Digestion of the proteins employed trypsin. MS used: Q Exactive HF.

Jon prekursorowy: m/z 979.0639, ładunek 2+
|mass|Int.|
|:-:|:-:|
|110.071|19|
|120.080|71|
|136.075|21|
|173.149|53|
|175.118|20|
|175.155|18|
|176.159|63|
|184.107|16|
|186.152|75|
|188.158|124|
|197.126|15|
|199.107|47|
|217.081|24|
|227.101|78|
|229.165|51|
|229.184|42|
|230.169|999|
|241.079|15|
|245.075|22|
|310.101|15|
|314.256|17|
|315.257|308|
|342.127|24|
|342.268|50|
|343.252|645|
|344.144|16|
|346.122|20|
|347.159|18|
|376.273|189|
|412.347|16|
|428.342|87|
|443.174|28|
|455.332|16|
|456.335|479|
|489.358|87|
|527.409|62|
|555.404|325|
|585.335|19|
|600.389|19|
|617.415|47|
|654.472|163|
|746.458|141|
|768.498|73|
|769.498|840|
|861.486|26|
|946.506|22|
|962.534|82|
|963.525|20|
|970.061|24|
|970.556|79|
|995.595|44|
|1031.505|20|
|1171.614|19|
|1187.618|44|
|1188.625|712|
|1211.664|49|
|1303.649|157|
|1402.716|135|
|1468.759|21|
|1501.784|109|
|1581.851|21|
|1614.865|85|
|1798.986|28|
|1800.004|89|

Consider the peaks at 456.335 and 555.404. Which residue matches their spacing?
It works out to 99.069, which fits valine (V) (residue mass 99.068).

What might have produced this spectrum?
1. (tmt)-LLVVDPETDEQLK(tmt): 99%

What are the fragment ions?
cleaved tag 230.169 | b5 769.498 | y8 1188.625 | b1 343.252 | b2 456.335 | b3 555.404 | a1 315.257 | y1 376.273 | b4 654.472 | y9 1303.649 | y4 746.458 | y10 1402.716 | y11 1501.784 | y2 489.358 | a2 428.342 | y12 1614.865 | y6 962.534 | precursor-NH3++ 970.556 | int PE 227.101 | a3 527.409 | b9 1211.664 | int PE-CO 199.107 | y3 617.415 | b7 995.595 | int DPET 443.174 | y5 861.486 | int DPE 342.127 | precursor-H2O++ 970.061 | int TD 217.081 | int DE 245.075 | b12 1581.851 | b11 1468.759 | int ETD 346.122 | y3-NH3 600.389

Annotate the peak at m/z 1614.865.
The peak at m/z 1614.865 belongs to y12, i.e. the last 12 residues (LVVDPETDEQLK), charge 1+.

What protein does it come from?
Na(+)/H(+) exchange regulatory cofactor NHE-RF1 (Nherf1, Q9JJ19, Rattus norvegicus), residues 88 to 100.

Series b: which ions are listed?
b1, b2, b3, b4, b5, b7, b9, b11 and b12.

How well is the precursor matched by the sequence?
Error -2.7 ppm vs. calculated m/z 979.0665.